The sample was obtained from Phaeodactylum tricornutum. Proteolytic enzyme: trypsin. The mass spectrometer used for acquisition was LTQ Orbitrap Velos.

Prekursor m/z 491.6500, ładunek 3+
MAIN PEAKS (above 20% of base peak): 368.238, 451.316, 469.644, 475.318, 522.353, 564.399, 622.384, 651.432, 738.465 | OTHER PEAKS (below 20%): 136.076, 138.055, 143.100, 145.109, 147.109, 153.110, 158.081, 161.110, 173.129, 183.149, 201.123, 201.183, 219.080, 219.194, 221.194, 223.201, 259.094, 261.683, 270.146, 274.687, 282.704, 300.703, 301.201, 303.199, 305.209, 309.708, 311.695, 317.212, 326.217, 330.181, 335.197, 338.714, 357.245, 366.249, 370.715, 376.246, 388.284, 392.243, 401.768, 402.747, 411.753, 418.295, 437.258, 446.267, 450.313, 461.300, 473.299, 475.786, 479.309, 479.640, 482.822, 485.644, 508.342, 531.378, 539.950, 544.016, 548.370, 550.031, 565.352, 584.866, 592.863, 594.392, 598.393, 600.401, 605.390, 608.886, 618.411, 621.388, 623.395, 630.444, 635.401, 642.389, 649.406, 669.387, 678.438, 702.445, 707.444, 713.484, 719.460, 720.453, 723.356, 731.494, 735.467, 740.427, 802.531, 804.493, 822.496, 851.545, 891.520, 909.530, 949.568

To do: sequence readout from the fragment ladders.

A precursor at m/z 491.6500 with charge 3+ means a neutral mass of 1471.928 Da.

Starting from water plus a proton (19.018), the y series reads from the C-terminus:
y1 451.316: +432.298 = K(+304.21)
y2 564.399: +113.083 = L/I
y3 651.432: +87.033 = S
y4 738.465: +87.033 = S
y5 851.545: +113.080 = L/I
Between the last y ion and the whole peptide (MH+): 621.39 = an unresolved gap

From a start of one proton (1.007), the b ions read from the N-terminal end:
b1 376.246: +375.239 = A with the terminal +304.21
b2 475.318: +99.072 = V
b3 622.384: +147.066 = F
b4 735.467: +113.083 = L/I
b5 822.496: +87.029 = S
b6 909.530: +87.034 = S
Taking water and the last b ion from MH+ leaves 545.39 = a gap that may be K(+304.21) + L/I (this step gives no order)

Result: (+304.21)-AVFLSSLK(+304.21), 1471.922 Da (calculated). Caveat: nothing in these steps tells L from I.

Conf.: secure, 99%
Peak assignments:
int. LS-CO	173.129
int. LS	201.123
y2²⁺	282.704
cleaved tag	305.209
y3-H2O²⁺	317.212
y3²⁺	326.217
b1	376.246
y1	451.316
b2	475.318
precursor-H2O³⁺	485.644
y2	564.399
a3	594.392
b3	622.384
y3	651.432
y4-H2O	720.453
b4	735.467
y4	738.465
b5-H2O	804.493
b5	822.496
y5	851.545
b6-H2O	891.520
b6	909.530